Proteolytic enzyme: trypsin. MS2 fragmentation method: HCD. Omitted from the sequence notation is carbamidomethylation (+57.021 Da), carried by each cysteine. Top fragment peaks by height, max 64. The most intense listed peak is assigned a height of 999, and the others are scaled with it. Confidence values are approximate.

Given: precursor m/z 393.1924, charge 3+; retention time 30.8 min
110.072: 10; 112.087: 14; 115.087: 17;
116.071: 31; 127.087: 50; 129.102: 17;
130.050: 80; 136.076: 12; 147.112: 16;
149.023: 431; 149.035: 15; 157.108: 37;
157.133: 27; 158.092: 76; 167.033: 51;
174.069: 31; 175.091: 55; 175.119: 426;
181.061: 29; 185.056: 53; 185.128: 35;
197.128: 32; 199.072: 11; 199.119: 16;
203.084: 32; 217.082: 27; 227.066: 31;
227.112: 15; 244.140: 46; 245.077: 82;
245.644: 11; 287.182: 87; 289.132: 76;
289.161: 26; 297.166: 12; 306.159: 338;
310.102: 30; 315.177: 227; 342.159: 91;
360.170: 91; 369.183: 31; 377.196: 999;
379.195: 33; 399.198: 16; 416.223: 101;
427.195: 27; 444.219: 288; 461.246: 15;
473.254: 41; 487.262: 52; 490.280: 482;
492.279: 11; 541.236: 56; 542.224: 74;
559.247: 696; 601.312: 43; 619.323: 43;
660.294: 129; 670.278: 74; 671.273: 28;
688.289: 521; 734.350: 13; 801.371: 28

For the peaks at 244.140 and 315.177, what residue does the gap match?
That is a gap of 71.037, so it matches alanine (A) (residue mass 71.037).

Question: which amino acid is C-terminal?
Arginine (R)

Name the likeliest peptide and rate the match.
RSAEDELAMR
Match confidence: firm

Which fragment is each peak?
{"y1": 175.119, "y2": 306.159, "y3": 377.196, "y4": 490.280, "y4^2+": 245.644, "y5": 619.323, "y6": 734.350, "b2": 244.140, "b3": 315.177, "b3^2+": 158.092, "b4": 444.219, "b5": 559.247, "b6": 688.289, "b7": 801.371, "y1-H2O": 157.108, "y2-NH3": 289.132, "y3-NH3": 360.170, "y4-NH3": 473.254, "y5-H2O": 601.312, "b2-NH3": 227.112, "b3-H2O": 297.166, "b4-NH3": 427.195, "b5-H2O": 541.236, "b5-NH3": 542.224, "b6-H2O": 670.278, "a3": 287.182, "a4": 416.223, "a6": 660.294, "int(LA-CO)": 157.133, "int(AM-CO)": 175.091, "int(LA)": 185.128, "int(AM)": 203.084, "int(ED-CO)": 217.082, "int(ED-H2O)": 227.066, "int(ED)": 245.077, "imm(R-NH3)": 112.087}